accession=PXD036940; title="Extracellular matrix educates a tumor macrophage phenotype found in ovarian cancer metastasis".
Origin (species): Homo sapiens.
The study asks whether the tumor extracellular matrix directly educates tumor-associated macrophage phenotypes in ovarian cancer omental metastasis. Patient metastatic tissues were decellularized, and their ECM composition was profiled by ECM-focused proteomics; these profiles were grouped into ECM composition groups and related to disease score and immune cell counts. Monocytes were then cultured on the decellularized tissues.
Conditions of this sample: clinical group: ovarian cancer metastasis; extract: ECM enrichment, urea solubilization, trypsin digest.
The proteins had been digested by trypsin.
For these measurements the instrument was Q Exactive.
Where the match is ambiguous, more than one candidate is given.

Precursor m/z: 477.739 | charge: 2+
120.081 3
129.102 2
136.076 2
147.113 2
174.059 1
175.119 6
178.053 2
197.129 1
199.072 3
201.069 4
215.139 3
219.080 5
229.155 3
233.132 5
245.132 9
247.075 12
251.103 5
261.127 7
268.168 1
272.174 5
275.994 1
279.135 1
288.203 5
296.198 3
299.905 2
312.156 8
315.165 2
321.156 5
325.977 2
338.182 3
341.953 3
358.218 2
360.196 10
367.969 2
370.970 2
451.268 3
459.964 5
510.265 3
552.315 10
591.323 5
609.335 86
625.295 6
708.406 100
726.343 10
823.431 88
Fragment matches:
ion	m/z
imm Y	136.076
y1	175.119
int(TI-H2O)	197.129
int(TI)	215.139
a2	219.080
b2	247.075
y2-NH3	321.156
y2	338.182
y3	451.268
y4	552.315
y5-H2O	591.323
y5	609.335
y6	708.406
y7	823.431
Candidate: MDVGTIYR
Chance of being right: 0.99
Alternative assignments: n/a
Modified residues: none
Intensity explained: 73%
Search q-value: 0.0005
Taxon: Homo sapiens